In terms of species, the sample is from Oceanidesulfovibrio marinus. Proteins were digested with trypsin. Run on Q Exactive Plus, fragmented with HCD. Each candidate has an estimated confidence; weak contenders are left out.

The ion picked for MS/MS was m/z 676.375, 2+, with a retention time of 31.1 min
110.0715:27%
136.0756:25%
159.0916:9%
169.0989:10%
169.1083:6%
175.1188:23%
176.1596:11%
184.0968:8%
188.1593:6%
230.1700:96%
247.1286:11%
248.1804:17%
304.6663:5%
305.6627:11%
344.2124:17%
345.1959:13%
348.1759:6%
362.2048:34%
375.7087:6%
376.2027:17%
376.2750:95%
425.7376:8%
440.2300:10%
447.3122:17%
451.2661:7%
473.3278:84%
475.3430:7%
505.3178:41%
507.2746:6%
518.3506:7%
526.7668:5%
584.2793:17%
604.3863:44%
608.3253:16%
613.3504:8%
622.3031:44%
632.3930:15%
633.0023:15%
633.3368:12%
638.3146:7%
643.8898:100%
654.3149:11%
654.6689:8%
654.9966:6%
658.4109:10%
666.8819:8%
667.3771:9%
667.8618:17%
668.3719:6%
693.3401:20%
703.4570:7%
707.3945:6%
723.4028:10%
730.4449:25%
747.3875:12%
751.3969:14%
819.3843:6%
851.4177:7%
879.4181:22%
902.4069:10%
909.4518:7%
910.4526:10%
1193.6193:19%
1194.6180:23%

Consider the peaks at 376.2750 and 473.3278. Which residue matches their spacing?
The spacing comes out at 97.0528. That corresponds to proline (P), residue mass 97.0528.

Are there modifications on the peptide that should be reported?
Yes, this peptide has a TMT 6/10/11-plex tag on the N-terminus and a TMT 6/10/11-plex tag on K7.

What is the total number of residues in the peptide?
Length: 7 residues.

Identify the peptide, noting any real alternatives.
[+229.1629]-NYDAWPK[+229.1629], almost certain

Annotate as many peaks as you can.
ion	m/z
y1	376.2750
y2	473.3278
y4	730.4449
b1	344.2124
b2	507.2746
b3	622.3031
b4	693.3401
b5	879.4181
a5	851.4177
prec-17^2	667.8618
immonium Y	136.0756
immonium W	159.0916
intact tag	230.1700

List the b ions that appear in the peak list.
b1, b2, b3, b4 and b5.

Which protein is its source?
asparagine synthase (glutamine-hydrolyzing) (DQK91_14100, A0A6P1ZE60), residues 531 to 537; number of other genes with the same peptide: 1.

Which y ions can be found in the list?
y1, y2 and y4.